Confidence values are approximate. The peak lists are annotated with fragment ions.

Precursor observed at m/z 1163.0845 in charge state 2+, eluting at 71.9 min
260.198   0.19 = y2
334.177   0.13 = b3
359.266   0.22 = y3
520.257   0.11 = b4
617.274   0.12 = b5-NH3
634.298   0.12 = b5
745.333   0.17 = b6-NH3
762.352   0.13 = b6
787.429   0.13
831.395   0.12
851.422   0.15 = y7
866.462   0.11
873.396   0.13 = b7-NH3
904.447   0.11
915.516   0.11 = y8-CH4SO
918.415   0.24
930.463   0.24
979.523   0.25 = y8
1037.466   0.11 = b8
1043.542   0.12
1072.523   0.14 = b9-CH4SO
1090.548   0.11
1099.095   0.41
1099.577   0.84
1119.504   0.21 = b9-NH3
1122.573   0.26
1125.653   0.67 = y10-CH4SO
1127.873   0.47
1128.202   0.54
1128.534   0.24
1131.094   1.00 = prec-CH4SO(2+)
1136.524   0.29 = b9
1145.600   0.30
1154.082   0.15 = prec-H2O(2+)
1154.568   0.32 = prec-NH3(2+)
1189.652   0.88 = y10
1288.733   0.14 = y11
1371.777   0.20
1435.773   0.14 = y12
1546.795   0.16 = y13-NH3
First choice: LGYWNQQM(+15.99)VPIKEM(+15.99)TDVLK (confidence 0.99)
Chemical formula: C104H165N25O31S2
Bond coverage: 11 of 18
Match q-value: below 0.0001
Protein: Transcription elongation factor SPT5 (SUPT5H, O00267)
Species: Homo sapiens
Precursor neutral mass: 2324.154 Da
Order taken from the database: L1-Y3, P10-I11, E13-D16, L18-K19

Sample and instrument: Sample: Homo sapiens. The sample: material: anti-Flag immunoprecipitate from whole-cell lysate; extract: Flag affinity pull-down, SDS-PAGE gel bands. Digest: trypsin. These are HCD spectra acquired on Q Exactive HF.